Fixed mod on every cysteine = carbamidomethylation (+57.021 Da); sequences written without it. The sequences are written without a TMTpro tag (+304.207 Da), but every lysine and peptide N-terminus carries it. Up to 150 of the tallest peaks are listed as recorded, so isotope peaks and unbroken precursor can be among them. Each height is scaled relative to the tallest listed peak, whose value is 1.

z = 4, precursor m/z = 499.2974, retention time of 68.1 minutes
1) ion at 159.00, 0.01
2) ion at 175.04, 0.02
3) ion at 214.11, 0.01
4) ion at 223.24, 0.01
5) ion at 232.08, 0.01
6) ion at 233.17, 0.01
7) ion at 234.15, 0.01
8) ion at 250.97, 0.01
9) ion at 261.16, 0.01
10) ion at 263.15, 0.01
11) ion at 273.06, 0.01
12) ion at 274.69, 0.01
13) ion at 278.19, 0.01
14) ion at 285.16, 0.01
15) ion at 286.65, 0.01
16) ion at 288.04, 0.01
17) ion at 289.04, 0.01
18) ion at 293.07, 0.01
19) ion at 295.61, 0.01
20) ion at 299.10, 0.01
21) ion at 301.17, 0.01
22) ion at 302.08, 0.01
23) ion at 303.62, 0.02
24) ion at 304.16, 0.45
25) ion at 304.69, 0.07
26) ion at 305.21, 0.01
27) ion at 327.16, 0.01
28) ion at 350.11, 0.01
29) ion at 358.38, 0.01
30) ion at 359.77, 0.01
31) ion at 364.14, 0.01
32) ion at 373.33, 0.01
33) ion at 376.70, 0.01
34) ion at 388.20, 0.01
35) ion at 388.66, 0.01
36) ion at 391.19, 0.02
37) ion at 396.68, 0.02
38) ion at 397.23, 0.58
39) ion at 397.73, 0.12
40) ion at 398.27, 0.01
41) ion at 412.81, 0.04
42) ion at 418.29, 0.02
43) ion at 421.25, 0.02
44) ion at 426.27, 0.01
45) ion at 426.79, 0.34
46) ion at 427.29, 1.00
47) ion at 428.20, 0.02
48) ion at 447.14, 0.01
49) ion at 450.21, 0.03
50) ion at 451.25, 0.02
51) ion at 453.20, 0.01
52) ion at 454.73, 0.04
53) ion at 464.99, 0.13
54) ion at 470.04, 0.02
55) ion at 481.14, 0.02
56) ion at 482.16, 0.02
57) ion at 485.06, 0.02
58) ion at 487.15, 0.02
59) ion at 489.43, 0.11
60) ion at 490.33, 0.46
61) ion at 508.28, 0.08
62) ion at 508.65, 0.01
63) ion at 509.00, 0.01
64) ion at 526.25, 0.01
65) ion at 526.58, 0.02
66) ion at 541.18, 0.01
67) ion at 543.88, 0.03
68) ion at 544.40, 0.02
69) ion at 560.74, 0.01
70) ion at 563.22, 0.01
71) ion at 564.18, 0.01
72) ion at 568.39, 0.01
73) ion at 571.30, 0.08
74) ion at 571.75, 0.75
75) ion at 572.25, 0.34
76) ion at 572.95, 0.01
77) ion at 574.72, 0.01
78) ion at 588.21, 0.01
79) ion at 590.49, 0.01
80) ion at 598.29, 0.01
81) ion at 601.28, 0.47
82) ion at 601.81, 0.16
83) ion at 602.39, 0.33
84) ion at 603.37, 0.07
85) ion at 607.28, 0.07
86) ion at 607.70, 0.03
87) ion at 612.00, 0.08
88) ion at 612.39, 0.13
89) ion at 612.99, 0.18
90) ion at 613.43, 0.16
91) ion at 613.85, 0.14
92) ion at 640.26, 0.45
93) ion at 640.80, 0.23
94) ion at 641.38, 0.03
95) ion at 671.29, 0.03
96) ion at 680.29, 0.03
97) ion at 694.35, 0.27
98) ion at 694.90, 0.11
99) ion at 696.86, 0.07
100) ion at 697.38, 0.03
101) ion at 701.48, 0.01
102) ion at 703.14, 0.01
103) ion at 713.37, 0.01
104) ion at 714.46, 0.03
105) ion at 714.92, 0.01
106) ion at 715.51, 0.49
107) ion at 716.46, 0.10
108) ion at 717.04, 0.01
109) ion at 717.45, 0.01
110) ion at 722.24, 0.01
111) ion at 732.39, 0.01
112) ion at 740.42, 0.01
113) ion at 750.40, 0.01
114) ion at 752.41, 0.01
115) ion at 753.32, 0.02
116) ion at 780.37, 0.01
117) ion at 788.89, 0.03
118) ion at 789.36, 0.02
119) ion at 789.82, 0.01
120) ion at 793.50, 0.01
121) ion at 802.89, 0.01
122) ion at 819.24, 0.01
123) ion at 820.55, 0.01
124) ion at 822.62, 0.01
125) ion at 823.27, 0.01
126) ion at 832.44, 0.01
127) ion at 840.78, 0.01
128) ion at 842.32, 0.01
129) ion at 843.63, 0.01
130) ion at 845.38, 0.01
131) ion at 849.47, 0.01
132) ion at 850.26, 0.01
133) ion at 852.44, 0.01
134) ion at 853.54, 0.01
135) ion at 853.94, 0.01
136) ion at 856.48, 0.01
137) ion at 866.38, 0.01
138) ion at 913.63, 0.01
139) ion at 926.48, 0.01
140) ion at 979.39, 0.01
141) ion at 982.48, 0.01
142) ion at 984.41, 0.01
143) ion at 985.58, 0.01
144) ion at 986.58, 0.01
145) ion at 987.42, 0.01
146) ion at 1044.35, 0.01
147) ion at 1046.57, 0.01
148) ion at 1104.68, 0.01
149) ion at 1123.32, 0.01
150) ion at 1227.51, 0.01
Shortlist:
- IALLHYADGEKR, probability 99%
Modifications: only the fixed ones
Elemental formula: C78[13C]14H150N20[15N]4O24
Monoisotopic mass: 1993.1606 Da
Precursor error: -0.0 ppm
Bond coverage: 9 of 11
Protein match: Large ribosomal subunit protein uL2 (rplB, A0A291QE81)
Protein positions: 92-103
Measured neutral mass: 1993.160 Da
Identified fragments:
m/z 571.75: y7(2+)
m/z 397.23: y4(2+)
m/z 715.51: b4
m/z 601.28: b8(2+)
m/z 490.33: y6(2+)
m/z 304.16: y2(2+)
m/z 640.26: y8(2+)
m/z 426.79: b5(2+)
m/z 694.35: b10(2+)
m/z 464.99: y9(3+)
m/z 489.43: b2
m/z 716.46: b4 M+1
m/z 508.28: b6(2+)
m/z 696.86: y9(2+)
m/z 607.28: y2
m/z 454.73: y5(2+)
m/z 543.88: b7(2+)
m/z 788.89: y11(2+)
m/z 418.29: b1

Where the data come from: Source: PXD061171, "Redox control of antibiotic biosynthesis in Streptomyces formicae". Taxon: Streptomyces formicae. Experimental condition: material: whole-cell biomass; medium: SFM agar; time: 5 days growth. Digestion: trypsin. Peptides were fragmented with CID and the spectra were recorded on Orbitrap Eclipse. Fragments were measured at unit resolution, so match them within 0.5 m/z.